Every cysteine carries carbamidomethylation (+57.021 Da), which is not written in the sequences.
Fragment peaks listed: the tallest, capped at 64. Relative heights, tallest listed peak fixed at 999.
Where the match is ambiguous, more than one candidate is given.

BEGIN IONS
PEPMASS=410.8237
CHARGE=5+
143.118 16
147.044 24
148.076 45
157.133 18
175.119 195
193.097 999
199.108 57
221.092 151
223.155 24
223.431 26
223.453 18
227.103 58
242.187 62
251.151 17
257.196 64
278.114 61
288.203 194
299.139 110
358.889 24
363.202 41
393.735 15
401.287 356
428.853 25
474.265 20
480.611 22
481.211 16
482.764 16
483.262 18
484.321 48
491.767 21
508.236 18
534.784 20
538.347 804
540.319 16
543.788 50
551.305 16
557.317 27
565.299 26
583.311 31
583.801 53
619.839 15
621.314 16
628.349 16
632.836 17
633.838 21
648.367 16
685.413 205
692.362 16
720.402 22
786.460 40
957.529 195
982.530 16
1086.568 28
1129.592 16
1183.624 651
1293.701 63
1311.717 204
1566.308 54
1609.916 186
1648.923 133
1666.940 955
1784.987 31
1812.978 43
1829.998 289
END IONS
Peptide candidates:
#1 GYYGGLKKPEGNTFHILR	0.99
Mods: none
Molecular formula: C95H144N26O25
Theoretical neutral mass: 2049.0796 Da
Error: +1.2 ppm
Intensity explained: 89%
Cleavages seen: 14 of 17
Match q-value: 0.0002
Order taken from the database: G1-Y2, G5-L6, G11-N12
Interpreted peaks:
- y1, 175.119
- a2, 193.097
- PE-CO internal, 199.108
- b2, 221.092
- HI-CO internal, 223.155
- PE internal, 227.103
- LK internal, 242.187
- HI internal, 251.151
- KK internal, 257.196
- YGG internal, 278.114
- y2, 288.203
- y6 2+, 393.735
- y3, 401.287
- y12 3+, 480.611
- b9 2+, 482.764
- b9 2+ isotope, 483.262
- y9-H2O 2+, 534.784
- y4, 538.347
- y9 2+, 543.788
- y10-H2O 2+, 583.311
- y10-NH3 2+, 583.801
- y5, 685.413
- y12 2+, 720.402
- y6, 786.460
- y8, 957.529
- y9, 1086.568
- y10, 1183.624
- y11-H2O, 1293.701
- y11, 1311.717
- y14, 1609.916
- y15-H2O, 1648.923
- y15, 1666.940
- y16-NH3, 1812.978
- y16, 1829.998

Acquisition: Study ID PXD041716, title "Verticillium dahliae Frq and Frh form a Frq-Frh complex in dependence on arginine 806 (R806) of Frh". The sample was sourced from Verticillium dahliae JR2. Sample conditions: strain: JR2; material: mycelium; medium: simulated xylem medium; time: 2 days; extract: GFP pull-down eluate. For digestion, trypsin was used. Instrument | Q Exactive HF. Note that fragments of known charge are reported as if singly charged.